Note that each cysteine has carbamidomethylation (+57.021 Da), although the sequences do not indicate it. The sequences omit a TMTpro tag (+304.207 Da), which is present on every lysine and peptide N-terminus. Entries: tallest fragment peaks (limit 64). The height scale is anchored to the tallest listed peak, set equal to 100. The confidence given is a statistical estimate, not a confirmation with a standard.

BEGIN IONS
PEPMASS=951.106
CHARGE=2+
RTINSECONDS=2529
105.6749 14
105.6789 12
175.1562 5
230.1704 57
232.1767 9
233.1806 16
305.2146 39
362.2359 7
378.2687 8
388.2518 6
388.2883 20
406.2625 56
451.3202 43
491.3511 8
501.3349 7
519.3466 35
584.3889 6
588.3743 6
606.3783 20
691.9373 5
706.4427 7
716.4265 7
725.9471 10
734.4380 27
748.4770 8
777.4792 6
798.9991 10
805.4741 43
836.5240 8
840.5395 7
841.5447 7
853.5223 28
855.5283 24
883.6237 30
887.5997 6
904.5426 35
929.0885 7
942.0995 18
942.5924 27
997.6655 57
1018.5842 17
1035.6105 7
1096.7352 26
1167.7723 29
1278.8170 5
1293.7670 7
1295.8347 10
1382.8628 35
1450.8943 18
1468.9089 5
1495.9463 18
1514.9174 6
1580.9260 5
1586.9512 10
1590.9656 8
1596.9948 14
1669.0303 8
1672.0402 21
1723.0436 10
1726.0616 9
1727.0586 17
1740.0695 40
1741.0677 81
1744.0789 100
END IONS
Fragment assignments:
m/z 305.21: tag ion
m/z 378.27: a1
m/z 406.26: b1
m/z 451.32: y1
m/z 491.35: a2
m/z 501.33: b2-H2O
m/z 519.35: b2
m/z 584.39: y5²⁺
m/z 588.37: b3-H2O
m/z 606.38: b3
m/z 691.94: y7²⁺
m/z 706.44: a4
m/z 716.43: b4-H2O
m/z 725.95: b8²⁺
m/z 734.44: b4
m/z 748.48: y8²⁺
m/z 777.48: a5
m/z 805.47: b5
m/z 883.62: y2
m/z 904.54: b6
m/z 942.10: precursor-H2O²⁺
m/z 942.59: precursor-NH3²⁺
m/z 997.67: y3
m/z 1018.58: b7
m/z 1096.74: y4
m/z 1167.77: y5
m/z 1295.83: y6
m/z 1382.86: y7
m/z 1450.89: b8
m/z 1495.95: y8
Rank 1: TISQAVNKK
Estimated confidence: 0.99
Molecular formula: C66[13C]21H152N16[15N]6O23
Explained intensity: 53%
Backbone bonds with an ion: 8 of 8
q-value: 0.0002
Protein: Nck-associated protein 1 (NCKAP1, Q9Y2A7)
Taxon: Homo sapiens
Observed mass: 1900.197 Da
Residues the ladder does not order: none

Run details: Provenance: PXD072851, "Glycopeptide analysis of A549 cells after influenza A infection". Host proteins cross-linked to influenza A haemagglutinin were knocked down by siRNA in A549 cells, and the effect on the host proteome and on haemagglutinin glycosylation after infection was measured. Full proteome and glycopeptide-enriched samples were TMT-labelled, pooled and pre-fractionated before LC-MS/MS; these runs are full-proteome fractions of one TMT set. Sample details: organism: Homo sapiens; influenza A virus; strain: A549; material: cells; fraction: F14. Digested with trypsin. These are HCD spectra.